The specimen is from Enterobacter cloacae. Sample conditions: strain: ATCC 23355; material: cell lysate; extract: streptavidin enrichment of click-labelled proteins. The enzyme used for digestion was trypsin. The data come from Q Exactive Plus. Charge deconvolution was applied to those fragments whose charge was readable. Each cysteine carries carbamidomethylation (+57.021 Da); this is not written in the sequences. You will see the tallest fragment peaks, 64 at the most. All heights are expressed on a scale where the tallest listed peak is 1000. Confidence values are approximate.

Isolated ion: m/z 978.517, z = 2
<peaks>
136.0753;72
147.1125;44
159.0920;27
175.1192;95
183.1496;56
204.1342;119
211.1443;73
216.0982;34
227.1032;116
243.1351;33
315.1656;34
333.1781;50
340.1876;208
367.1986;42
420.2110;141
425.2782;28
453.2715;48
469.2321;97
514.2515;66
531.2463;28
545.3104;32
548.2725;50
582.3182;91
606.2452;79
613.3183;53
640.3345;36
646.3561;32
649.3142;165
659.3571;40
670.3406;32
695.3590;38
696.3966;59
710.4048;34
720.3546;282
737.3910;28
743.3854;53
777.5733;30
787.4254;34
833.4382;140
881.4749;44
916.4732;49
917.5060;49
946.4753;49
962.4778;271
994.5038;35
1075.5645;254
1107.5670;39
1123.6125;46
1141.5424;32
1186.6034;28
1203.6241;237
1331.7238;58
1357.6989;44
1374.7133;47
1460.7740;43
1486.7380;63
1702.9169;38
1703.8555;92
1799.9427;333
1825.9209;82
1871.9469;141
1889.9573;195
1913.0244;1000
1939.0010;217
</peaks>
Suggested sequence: IPELEK(+43.01)QLEIATQSEGK
Match probability: 0.90
Monoisotopic mass: 1955.0211 Da | Backbone bonds with an ion: 15 of 16 | Residues whose order the peaks leave open: I1-P2
Peak annotations: y1+ 147.1125, a2+ 183.1496, y2+ 204.1342, b2+ 211.1443, int QS 216.0982, int PE 227.1032, int EL 243.1351, y3-H2O+ 315.1656, y3+ 333.1781, b3+ 340.1876, y4+ 420.2110, a4+ 425.2782, b4+ 453.2715, int PELE 469.2321, y5-NH3+ 531.2463, y5+ 548.2725, b5+ 582.3182, int PELEK(+43.01) 640.3345, y6+ 649.3142, y7+ 720.3546, y13-H2O++ 743.3854, y8+ 833.4382, b7+ 881.4749, y9+ 962.4778, y10+ 1075.5645, b9+ 1123.6125, y11-NH3+ 1186.6034, y11+ 1203.6241, y12-NH3+ 1357.6989, y12+ 1374.7133, y13-NH3+ 1486.7380, y16-NH3+ 1825.9209